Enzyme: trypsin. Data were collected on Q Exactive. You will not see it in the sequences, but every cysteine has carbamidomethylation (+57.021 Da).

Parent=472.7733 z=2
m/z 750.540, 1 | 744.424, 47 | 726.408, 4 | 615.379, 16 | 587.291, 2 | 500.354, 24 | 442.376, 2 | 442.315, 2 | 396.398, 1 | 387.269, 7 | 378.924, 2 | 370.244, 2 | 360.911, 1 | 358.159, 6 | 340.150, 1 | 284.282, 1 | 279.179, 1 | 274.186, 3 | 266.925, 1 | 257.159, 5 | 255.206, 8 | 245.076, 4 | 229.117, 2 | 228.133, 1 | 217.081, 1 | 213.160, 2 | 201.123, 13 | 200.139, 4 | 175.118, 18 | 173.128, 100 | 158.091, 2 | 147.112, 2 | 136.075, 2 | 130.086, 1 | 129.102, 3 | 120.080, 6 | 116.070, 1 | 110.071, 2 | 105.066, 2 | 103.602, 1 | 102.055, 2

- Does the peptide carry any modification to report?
  Modifications to report: none.

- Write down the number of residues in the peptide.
  It contains 8 residues.

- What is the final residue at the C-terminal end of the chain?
  Arginine (R)

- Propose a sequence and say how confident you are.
    SIEDILVR (very high)

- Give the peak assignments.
    102.06 imm. E
  158.09 y(1)-NH3+
  173.13 a(2)+
  175.12 y(1)+
  201.12 b(2)+
  213.16 int LV
  217.08 int ED-CO
  229.12 int DI
  245.08 int ED
  257.16 y(2)-NH3+
  274.19 y(2)+
  340.15 int IED-H2O
  358.16 int IED
  370.24 y(3)-NH3+
  387.27 y(3)+
  500.35 y(4)+
  615.38 y(5)+
  726.41 y(6)-H2O+
  744.42 y(6)+